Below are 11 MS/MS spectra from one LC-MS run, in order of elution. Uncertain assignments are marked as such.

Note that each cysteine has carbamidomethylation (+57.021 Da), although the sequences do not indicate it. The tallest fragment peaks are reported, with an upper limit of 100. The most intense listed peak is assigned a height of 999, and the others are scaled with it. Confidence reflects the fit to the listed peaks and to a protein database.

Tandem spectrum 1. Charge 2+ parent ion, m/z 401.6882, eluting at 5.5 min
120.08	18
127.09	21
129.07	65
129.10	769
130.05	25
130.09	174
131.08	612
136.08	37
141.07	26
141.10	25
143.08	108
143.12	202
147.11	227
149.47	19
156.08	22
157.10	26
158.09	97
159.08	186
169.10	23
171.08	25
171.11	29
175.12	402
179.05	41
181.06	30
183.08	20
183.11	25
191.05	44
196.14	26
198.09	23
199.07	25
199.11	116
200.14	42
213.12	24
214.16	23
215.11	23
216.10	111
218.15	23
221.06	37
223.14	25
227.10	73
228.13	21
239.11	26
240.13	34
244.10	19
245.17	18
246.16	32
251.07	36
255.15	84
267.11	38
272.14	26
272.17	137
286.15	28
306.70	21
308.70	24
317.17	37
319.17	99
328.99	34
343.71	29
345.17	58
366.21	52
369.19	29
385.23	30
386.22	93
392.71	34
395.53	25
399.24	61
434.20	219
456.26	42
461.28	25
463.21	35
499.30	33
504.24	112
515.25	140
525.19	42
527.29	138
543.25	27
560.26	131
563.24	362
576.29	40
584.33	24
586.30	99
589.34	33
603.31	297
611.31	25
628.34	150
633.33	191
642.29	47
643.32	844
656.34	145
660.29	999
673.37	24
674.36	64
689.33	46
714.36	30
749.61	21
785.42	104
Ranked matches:
  AAPEDSGR (confidence 95%)
Annotation:
b2	143.08
y1-NH3	158.09
y1	175.12
y2-NH3	215.11
b3	240.13
y3	319.17
y4	434.20
y5	563.24
y6-H2O	642.29
y6	660.29

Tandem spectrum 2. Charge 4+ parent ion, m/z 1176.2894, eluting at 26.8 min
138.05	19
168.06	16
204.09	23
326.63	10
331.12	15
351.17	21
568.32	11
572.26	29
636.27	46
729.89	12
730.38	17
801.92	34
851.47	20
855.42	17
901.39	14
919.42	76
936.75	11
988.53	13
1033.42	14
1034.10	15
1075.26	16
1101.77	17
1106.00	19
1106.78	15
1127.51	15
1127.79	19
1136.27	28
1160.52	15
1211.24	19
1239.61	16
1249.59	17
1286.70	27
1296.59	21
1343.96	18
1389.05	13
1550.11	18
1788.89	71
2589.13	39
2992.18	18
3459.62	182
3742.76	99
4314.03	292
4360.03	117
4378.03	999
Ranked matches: no peptide assigned

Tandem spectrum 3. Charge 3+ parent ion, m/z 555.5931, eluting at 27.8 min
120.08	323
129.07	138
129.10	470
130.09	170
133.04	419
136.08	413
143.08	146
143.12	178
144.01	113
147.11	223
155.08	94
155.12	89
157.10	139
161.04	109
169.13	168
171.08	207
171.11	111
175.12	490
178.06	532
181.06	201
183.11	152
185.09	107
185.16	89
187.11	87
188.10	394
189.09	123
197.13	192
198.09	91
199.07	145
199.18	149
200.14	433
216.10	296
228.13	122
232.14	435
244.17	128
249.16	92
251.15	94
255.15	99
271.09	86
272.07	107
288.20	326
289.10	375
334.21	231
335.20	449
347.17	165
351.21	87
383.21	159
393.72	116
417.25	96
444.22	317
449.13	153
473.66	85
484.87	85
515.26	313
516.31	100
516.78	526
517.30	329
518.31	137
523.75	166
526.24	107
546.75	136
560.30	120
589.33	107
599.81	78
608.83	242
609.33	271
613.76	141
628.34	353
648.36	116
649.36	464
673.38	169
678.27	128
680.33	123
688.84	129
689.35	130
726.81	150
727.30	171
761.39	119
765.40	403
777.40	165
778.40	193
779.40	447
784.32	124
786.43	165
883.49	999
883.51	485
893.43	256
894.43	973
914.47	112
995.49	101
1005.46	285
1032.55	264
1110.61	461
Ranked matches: none found

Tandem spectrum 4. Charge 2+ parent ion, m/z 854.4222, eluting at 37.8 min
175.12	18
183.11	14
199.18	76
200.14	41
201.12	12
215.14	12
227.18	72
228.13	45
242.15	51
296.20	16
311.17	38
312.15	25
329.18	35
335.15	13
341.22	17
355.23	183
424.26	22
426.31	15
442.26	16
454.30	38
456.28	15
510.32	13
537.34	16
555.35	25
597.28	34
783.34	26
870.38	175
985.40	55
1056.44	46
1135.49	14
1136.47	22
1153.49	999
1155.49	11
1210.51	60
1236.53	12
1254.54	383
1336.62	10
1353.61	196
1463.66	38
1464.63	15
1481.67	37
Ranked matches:
  LLQVTPADSGEYVCR (confidence 99%)
Annotation:
y1	175.12
internal-VT-H2O	183.11
a2	199.18
internal-QV-CO	200.14
internal-VT	201.12
b2	227.18
internal-QV	228.13
internal-LQ	242.15
internal-QVT-H2O	311.17
internal-QVT	329.18
y2	335.15
internal-LQV	341.22
b3	355.23
a4	426.31
internal-LQVT	442.26
b4	454.30
b5-H2O	537.34
b5	555.35
y4	597.28
y6	783.34
y7	870.38
y8	985.40
y9	1056.44
y10-H2O	1135.49
y10-NH3	1136.47
y10	1153.49
y11-H2O	1236.53
y11	1254.54
y12	1353.61
y13-H2O	1463.66
y13-NH3	1464.63
y13	1481.67

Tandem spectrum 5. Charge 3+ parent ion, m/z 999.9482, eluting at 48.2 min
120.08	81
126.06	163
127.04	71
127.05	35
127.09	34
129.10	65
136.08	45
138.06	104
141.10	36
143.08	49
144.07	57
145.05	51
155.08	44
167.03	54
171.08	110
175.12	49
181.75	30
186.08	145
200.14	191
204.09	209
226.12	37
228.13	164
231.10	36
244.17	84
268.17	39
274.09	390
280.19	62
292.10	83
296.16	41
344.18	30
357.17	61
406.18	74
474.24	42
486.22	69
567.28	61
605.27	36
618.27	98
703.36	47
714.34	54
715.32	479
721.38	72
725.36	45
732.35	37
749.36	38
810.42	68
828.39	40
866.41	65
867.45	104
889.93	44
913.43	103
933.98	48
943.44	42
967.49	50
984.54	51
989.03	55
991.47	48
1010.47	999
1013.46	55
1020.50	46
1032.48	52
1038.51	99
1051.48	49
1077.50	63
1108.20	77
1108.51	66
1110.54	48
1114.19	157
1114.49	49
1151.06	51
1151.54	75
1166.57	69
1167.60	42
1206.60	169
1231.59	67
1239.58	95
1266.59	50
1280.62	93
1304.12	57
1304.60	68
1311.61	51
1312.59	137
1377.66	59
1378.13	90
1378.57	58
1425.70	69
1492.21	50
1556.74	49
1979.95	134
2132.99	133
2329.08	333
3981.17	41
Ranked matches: no peptide assigned

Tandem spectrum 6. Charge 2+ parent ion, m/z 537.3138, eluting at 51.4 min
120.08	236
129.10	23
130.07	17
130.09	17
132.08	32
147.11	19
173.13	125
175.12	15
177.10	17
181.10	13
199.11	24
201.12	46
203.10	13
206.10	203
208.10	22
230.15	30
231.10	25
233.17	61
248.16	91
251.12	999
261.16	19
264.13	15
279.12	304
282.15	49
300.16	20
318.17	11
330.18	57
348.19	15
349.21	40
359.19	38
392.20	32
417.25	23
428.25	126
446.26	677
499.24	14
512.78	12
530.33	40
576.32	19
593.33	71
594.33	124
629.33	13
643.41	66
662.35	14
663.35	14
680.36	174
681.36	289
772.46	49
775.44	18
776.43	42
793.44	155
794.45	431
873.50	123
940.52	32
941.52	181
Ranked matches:
  SLTEILLER (confidence 90%)
Annotation:
a2	173.13
y1	175.12
b2	201.12
y3	417.25
y7-H2O(2+)	428.25
y4	530.33
y5	643.41
y6	772.46
y7	873.50
Likely co-fragmented peptide: MFLSFPTTK (2+, m/z 536.28): y1 147.11, y2 248.16, b2 279.12, y3 349.21, b3 392.20, y4 446.26, y5 593.33, y6 680.36, y7 793.44, y8 940.52

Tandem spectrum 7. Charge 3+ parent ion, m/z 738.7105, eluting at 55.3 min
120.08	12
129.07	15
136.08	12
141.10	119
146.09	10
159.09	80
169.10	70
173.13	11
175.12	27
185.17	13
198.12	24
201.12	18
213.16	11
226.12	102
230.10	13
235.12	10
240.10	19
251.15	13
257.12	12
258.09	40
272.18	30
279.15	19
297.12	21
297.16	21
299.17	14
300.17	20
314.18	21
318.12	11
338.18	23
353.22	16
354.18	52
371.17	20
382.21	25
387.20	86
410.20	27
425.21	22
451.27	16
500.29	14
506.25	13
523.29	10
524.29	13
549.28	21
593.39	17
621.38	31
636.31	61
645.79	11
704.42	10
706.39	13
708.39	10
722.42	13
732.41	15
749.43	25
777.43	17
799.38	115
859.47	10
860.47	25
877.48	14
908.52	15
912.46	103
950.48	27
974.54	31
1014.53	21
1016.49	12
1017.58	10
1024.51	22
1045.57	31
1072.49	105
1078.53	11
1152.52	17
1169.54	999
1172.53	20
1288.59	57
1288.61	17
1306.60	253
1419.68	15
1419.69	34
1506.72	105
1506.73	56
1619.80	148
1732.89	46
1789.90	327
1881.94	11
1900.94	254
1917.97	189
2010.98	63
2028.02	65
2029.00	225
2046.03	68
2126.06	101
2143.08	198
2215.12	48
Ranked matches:
  APQQGLLSLHPCLYSTLCR (confidence 99%)
Annotation:
Y immonium	136.08
a2	141.10
b2	169.10
internal-LS-CO	173.13
y1	175.12
internal-PQ-CO	198.12
internal-LS	201.12
internal-PQ	226.12
internal-PC-CO	230.10
internal-HP	235.12
internal-LH	251.15
internal-QQ	257.12
internal-PC	258.09
b3-H2O	279.15
b3	297.16
internal-QGL	299.17
y2-NH3	318.12
internal-SLH	338.18
internal-PQQ	354.18
internal-PCL	371.17
b4	425.21
internal-LSLH	451.27
b10(2+)	523.29
y4	549.28
y5	636.31
b8-H2O	777.43
y6	799.38
b9	908.52
y7	912.46
y16-H2O(2+)	950.48
a10	1017.58
b10	1045.57
y8	1072.49
y9-NH3	1152.52
y9	1169.54
y10-H2O	1288.59
y10	1306.60
y11	1419.69
y12	1506.72
y13	1619.80
y14	1732.89
y15	1789.90
y16-NH3	1900.94
y16	1917.97
y17-H2O	2028.02
y17-NH3	2029.00
y17	2046.03
y18-NH3	2126.06
y18	2143.08

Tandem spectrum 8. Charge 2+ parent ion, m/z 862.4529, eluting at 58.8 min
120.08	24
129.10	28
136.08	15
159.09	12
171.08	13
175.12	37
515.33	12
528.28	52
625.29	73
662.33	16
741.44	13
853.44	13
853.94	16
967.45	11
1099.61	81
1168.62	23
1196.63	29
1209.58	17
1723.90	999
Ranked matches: unassigned

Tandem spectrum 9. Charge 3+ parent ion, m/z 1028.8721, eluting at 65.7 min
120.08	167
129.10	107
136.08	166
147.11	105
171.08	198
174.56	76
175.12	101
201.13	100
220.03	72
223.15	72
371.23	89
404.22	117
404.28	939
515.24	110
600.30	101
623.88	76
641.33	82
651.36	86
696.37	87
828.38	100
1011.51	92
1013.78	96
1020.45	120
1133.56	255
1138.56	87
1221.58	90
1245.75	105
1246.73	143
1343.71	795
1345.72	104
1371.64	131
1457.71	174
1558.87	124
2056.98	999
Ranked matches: no peptide assigned

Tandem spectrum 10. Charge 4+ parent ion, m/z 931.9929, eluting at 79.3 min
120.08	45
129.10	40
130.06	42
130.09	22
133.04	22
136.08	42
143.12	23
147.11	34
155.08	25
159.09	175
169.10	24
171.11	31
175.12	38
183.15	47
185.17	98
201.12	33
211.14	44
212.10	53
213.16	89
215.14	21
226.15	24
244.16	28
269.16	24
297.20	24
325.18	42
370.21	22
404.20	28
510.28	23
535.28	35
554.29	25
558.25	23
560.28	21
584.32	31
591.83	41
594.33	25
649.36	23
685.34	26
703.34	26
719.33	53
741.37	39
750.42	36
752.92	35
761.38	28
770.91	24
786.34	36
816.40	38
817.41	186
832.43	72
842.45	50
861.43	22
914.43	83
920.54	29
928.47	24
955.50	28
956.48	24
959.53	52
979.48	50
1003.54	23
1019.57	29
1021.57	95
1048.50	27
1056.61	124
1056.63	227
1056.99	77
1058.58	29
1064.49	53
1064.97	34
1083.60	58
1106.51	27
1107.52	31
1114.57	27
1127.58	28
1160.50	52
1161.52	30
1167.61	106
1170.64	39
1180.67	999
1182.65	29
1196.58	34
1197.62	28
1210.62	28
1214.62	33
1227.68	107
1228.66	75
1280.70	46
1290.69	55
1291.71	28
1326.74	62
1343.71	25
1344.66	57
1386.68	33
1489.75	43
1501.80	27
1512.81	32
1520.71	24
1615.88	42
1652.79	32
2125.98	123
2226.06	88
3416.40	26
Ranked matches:
  IVVDPKPTTTDIGSDVTLTCVWVGNPPLTLTWTK (confidence 90%)
Annotation:
y1-H2O	129.10
y1-NH3	130.09
C(cam) immonium	133.04
y1	147.11
W immonium	159.09
a2	185.17
b2	213.16
y4	535.28
b11(2+)	584.32
b15-H2O(2+)	761.38
y16-NH3(2+)	928.47
y9	1056.61
b11	1167.61
y10	1170.64
y11-NH3	1210.62
y22-NH3(2+)	1214.62
y11	1227.68
b12	1280.70
y12	1326.74
y13	1512.81
Likely co-fragmented peptide: AIHYALNCCGLAGGVEQFISDICPK (3+, m/z 931.78): y2 244.16, y3 404.20, y6 719.33, y7 832.43, y8 979.48, b10 1160.50

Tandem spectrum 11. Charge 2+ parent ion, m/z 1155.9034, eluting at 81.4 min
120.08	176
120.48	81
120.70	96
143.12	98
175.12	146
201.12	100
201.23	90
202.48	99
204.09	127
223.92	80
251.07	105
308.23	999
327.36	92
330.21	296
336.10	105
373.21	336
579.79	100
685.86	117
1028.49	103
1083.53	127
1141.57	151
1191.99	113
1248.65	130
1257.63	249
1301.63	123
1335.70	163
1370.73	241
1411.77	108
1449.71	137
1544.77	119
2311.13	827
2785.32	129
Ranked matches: no reliable match

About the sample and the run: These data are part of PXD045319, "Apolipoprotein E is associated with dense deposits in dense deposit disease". Material from Homo sapiens was analysed. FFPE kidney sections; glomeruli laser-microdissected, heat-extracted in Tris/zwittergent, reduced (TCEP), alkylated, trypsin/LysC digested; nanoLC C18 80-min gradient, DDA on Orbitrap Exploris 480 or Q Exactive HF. Enzyme: trypsin.